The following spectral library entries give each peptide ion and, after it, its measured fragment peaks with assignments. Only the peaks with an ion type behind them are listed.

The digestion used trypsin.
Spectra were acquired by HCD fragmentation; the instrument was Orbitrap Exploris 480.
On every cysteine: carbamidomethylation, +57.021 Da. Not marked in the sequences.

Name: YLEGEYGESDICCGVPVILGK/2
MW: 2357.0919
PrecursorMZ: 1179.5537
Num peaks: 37
129.101 142 y1-H2O
130.085 42 y1-NH3
136.074 336 imm(Y)
147.111 84 y1
169.132 85 internal VP-CO
186.121 55 y2-H2O
187.069 58 internal EG
197.127 154 internal VP
204.132 290 y2
243.131 60 internal LE
249.158 252 a2
277.152 167 b2
293.109 34 internal EY
298.100 53 internal EGE-H2O
310.210 179 internal PVI
316.109 75 internal EGE
317.216 358 y3
350.130 103 internal GEY
406.190 49 b3
423.294 80 internal PVIL
430.298 217 y4
463.214 50 b4
477.154 50 internal CCGV
479.169 55 internal EGEY
480.312 35 internal PVILG
564.259 64 a5
592.252 75 b5
626.417 999 y6
941.378 46 b8
942.532 60 y9
1102.562 167 y10
1143.436 74 b10
1256.519 33 b11
1330.669 33 y12
1417.702 122 y13
1603.769 140 y15
1604.766 152 y15 isotope
Est. probability: 0.99

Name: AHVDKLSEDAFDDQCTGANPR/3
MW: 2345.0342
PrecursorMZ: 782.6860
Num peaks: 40
110.071 158 imm(H)
120.080 514 imm(F)
133.043 69 imm(C(cam))
175.118 274 y1
181.108 228 a2
201.124 65 internal LS
209.103 999 b2
217.081 87 internal SE
231.061 67 internal DD
244.092 98 internal DQ
255.145 151 y2-NH3
272.171 402 y2
308.170 301 b3
332.107 88 internal SED
369.186 73 y3-NH3
386.211 139 y3
423.197 129 b4
457.249 112 y4
498.245 195 b9 2+
514.271 558 y5
533.758 79 b10 2+
551.289 83 b5
615.319 677 y6
646.364 100 b6-H2O
664.369 122 b6
664.807 117 b12 2+
722.315 140 b13 2+
775.347 726 y7
880.450 80 b8
886.382 294 y8-NH3
903.401 284 y8
977.472 66 b9-H2O
995.467 137 b9
1018.434 414 y9
1066.504 185 b10
1116.439 91 y10-NH3
1133.457 475 y10
1213.576 75 b11
1280.537 163 y11
1351.562 81 y12
Est. probability: 0.99

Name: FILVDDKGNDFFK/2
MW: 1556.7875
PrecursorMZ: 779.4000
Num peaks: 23
120.080 999 imm(F)
129.101 826 y1-H2O
130.085 123 y1-NH3
147.112 310 y1
185.163 237 internal LV-CO
199.179 74 internal IL-CO
213.158 157 internal LV
227.173 68 internal IL
233.163 786 a2
244.128 99 internal DK
261.158 681 b2
294.179 135 y2
359.155 67 internal DDK
374.241 196 b3
543.243 76 y9 2+
592.776 77 y10 2+
649.325 149 y11 2+
727.337 163 y6
855.431 142 y7
970.455 143 y8
1085.482 381 y9
1184.548 284 y10
1297.630 337 y11
Est. probability: 0.99

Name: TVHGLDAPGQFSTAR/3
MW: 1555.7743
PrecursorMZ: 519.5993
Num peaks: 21
110.071 454 imm(H)
120.080 999 imm(F)
158.092 110 y1-NH3
173.128 370 a2
175.118 418 y1
183.112 145 b2-H2O
201.122 234 b2
283.141 162 internal PGQ
338.182 142 b3
346.178 111 y6-H2O 2+
347.202 127 y3
354.177 128 internal APGQ
432.220 122 y8 2+
434.234 462 y4
581.302 633 y5
623.309 268 b6
676.334 124 b7-H2O
694.349 512 b7
709.362 173 y6
749.352 208 y7-NH3
766.383 350 y7
Est. probability: 0.99